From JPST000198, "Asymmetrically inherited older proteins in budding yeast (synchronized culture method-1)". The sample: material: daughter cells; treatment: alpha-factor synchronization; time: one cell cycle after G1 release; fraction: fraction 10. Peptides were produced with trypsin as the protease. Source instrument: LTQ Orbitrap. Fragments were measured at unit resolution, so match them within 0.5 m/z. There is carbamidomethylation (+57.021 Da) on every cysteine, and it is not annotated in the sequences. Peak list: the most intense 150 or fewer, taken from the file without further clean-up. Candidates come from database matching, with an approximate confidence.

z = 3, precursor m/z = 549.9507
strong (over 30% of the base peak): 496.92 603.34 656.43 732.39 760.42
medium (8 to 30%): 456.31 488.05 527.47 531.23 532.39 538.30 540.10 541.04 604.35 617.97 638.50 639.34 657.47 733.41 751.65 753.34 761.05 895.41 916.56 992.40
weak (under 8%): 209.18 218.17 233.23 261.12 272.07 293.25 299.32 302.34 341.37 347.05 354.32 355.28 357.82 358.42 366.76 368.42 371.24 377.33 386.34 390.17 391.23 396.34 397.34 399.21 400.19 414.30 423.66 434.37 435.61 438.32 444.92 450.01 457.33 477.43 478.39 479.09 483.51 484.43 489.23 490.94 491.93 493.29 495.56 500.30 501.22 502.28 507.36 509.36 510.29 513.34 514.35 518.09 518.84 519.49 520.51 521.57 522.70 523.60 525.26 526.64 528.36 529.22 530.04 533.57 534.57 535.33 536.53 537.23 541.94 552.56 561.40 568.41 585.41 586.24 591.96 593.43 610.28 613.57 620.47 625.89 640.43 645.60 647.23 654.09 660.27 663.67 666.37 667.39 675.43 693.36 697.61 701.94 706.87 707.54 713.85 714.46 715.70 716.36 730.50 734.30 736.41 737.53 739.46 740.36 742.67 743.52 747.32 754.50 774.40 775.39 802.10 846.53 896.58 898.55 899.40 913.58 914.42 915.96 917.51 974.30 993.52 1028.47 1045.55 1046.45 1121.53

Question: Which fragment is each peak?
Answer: y3 = 355.28 | b7(2+) = 377.33 | b4 = 414.30 | y4 = 456.31 | y4 13C = 457.33 | y8(2+) = 496.92 | b5-18 = 509.36 | b5-17 = 510.29 | b5 = 527.47 | b5 13C = 528.36 | y5 = 603.34 | y5 13C = 604.35 | y10(2+) = 617.97 | b11-18(2+) or b6-18 = 638.50 | b6-17 = 639.34 | b6-17 13C = 640.43 | b6 = 656.43 | b6 13C = 657.47 | y11(2+) = 675.43 | y6 = 732.39 | y6 13C = 733.41 | b13(2+) or y13-18(2+) = 751.65 | b7 = 753.34 | b7 13C = 754.50 | y13(2+) = 760.42 | y7 = 895.41 | y7 13C = 896.58 | b8 = 916.56 | b8 13C = 917.51 | y8 = 992.40 | y8 13C = 993.52 | b9 = 1045.55 | b9 13C = 1046.45

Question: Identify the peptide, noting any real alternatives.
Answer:
1. KGLDIEPYEFTHAK, 0.99

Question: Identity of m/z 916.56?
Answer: The peak at m/z 916.56 is assigned to b8, which represents the first 8 residues (KGLDIEPY), charge 1+.